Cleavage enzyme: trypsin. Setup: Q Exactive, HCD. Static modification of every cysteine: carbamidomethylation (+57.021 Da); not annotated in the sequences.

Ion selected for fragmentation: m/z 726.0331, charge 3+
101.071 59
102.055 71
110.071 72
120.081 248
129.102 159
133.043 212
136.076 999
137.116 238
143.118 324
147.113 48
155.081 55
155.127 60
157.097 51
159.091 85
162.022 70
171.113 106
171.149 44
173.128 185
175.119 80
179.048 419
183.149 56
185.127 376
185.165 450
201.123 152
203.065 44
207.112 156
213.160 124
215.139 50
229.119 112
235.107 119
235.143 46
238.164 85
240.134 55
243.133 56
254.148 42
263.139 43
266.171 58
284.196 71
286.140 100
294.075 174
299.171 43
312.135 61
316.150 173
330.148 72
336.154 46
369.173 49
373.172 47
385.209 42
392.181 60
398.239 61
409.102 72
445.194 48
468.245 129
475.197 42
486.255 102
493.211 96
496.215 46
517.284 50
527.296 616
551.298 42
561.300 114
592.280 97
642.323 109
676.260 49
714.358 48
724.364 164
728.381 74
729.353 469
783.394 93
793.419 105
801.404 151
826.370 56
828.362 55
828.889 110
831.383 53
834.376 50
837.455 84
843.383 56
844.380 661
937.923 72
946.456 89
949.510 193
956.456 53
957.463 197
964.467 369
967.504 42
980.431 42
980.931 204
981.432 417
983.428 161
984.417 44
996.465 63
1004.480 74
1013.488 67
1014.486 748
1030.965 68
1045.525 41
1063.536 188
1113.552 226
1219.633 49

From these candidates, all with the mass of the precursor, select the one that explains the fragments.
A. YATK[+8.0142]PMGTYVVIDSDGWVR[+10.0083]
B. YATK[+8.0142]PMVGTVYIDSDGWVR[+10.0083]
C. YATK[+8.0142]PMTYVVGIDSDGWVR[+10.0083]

Result: C, YATK[+8.0142]PMTYVVGIDSDGWVR[+10.0083].

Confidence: 0.99
Marked peaks: 136.076 -> imm. Y, 1014.486 -> y9, 844.380 -> y7, 527.296 -> y4, 729.353 -> y6, 185.127 -> y1, 964.467 -> b8, 143.118 -> internal GI-CO, 1113.552 -> y10, 957.463 -> y8, 1063.536 -> b9, 316.150 -> internal IDS, 724.364 -> b13(2+), 129.102 -> internal VG-CO, 207.112 -> a2, 201.123 -> internal ID-CO, 801.404 -> b7, 235.107 -> b2, 229.119 -> internal ID, 642.323 -> y5, 171.113 -> internal GI, 286.140 -> internal GID, 592.280 -> internal PMTYV, 493.211 -> internal PMTY, 783.394 -> b7-H2O, 946.456 -> b8-H2O, 238.164 -> internal TK[+8.0142], 159.091 -> imm. W, 330.148 -> internal PMT, 284.196 -> y2, 996.465 -> y9-H2O, 312.135 -> internal PMT-H2O, 826.370 -> y7-H2O, 157.097 -> internal VG, 1219.633 -> b11, 373.172 -> internal GIDS, 235.143 -> internal YV-CO, 336.154 -> b3, 203.065 -> internal DS, 263.139 -> internal YV, 385.209 -> internal VGID, 1045.525 -> b9-H2O